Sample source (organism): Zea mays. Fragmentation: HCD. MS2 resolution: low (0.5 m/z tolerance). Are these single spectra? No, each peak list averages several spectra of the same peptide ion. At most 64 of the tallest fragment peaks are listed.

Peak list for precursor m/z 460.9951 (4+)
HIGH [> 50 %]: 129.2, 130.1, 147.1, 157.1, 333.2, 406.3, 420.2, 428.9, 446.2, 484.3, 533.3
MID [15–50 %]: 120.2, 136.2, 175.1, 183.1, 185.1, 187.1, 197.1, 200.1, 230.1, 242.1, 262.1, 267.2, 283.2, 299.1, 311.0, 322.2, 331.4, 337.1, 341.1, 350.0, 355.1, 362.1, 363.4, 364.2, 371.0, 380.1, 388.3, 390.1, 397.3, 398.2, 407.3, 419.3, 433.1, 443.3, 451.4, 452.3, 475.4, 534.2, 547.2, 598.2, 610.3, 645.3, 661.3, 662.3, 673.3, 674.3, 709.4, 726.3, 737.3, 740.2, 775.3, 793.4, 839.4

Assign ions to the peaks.
147.1 (y(1) +K) | 262.1 (y(2) +D) | 333.2 (y(3) +A) | 446.2 (y(4) +I) | 547.2 (y(5) +T) | 661.3 (y(7) +GG) | 331.4 (y(7)²⁺) | 775.3 (y(8) +N) | 388.3 (y(8)²⁺) | 200.1 (b(2) +KA) | 337.1 (b(3) +H) | 299.1 (b(5)²⁺ +LM[Oxidation]) | 726.3 (b(6) +E) | 839.4 (b(7) +I) | 420.2 (b(7)²⁺) | 484.3 (b(8)²⁺ +Q) | 183.1 (b(2)-NH3) | 475.4 (b(8)-H2O²⁺) | 610.3 (b(11)-H2O²⁺)

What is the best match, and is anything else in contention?
KAHLM[Oxidation]EIQVNGGTIADK [99%]

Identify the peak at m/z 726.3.
The peak at m/z 726.3 is the ion b(6), which here means the first 6 residues (KAHLME), charge 1+.

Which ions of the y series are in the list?
y1, y2, y3, y4, y5, y7 and y8.

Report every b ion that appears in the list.
b2, b3, b5, b6, b7 and b8.